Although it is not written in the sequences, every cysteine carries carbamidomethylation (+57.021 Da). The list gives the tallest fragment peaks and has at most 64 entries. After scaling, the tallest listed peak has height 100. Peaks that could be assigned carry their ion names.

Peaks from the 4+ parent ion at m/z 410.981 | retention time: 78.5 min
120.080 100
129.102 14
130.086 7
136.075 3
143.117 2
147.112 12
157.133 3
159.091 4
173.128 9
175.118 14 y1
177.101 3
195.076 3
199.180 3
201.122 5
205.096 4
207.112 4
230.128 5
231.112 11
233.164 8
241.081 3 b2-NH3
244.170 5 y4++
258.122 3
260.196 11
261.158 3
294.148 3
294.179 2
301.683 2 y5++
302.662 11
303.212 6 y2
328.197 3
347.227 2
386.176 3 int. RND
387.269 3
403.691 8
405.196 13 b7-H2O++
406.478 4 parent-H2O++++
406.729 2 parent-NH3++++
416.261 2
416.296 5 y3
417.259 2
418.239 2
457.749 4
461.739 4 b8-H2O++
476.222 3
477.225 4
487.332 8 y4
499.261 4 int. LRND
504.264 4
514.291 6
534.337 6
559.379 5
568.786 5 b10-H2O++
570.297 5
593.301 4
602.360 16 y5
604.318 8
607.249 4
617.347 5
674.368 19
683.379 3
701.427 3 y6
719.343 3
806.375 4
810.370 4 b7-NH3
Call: QEALRNDLVDALKR
Match probability: 90%
Also possible: none close
Elemental formula: C69H121N23O23
Explained intensity: 23%
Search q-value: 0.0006
From protein: F-actin-capping protein subunit beta (CAPZB, A0A671TJJ0)
Residues: 263-276
Taxon: Sparus aurata
Observed mass: 1639.895 Da
Stretches of unproven order: Q1-L8
Probable co-eluting peptide: QFFSDWRDK [z=3] - 147.112 -> y1, 418.239 -> y3, 604.318 -> y4, 719.343 -> y5, 806.375 -> y6

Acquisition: Organism: Sparus aurata. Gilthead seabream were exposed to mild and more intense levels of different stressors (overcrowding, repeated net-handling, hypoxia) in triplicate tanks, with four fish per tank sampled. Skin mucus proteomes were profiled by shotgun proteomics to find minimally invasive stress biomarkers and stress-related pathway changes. Recorded for this sample: material: skin mucus; treatment: hypoxia. Proteins were cut into peptides with trypsin. Mass spectrometer: Q Exactive.